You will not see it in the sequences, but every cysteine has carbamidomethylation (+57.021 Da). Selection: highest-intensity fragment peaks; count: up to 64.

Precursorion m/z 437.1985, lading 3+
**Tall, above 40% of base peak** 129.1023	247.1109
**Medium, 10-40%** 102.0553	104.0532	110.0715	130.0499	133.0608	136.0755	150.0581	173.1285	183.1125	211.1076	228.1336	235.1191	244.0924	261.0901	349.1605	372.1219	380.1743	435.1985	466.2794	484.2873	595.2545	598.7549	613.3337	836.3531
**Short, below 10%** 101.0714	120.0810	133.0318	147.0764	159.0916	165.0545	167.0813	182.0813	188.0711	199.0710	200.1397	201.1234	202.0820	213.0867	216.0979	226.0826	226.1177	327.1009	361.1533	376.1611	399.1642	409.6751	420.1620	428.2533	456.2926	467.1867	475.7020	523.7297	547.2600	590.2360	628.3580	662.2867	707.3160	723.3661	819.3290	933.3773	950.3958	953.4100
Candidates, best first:
1. LNEDDKPHNPM	confident, 99%
Molecular formula: C54H84N16O20S; Precursor mass error: -2.4 ppm; Matched intensity: 34%; Backbone bonds with an ion: 7 of 10; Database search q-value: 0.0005; From protein: Glutaminase kidney isoform, mitochondrial (GLS, O94925); Protein's organism: Homo sapiens; Stretches of unproven order: K6-H8
Peak assignments: y2 (247.1109); b6-H2O(2+) (349.1605); y1 (150.0581); imm. H (110.0715); imm. E (102.0553); imm. M (104.0532); b2-NH3 (211.1076); y10(2+) (598.7549); b2 (228.1336); y8 (953.4100); y3 (361.1533); y10-NH3(2+) (590.2360); y6 (723.3661); b9-NH3(2+) (523.7297); a2 (200.1397)

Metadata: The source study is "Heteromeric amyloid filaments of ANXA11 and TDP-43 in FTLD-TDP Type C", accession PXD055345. The sample was obtained from Homo sapiens. Conditions of this sample: material: prefrontal cortex, sarkosyl-insoluble filament extract; clinical group: FTLD-TDP type C; extract: sarkosyl-insoluble, chymotrypsin digest; fraction: 1. Digest: chymotrypsin. Fragmentation by HCD; spectra measured on Q Exactive Plus.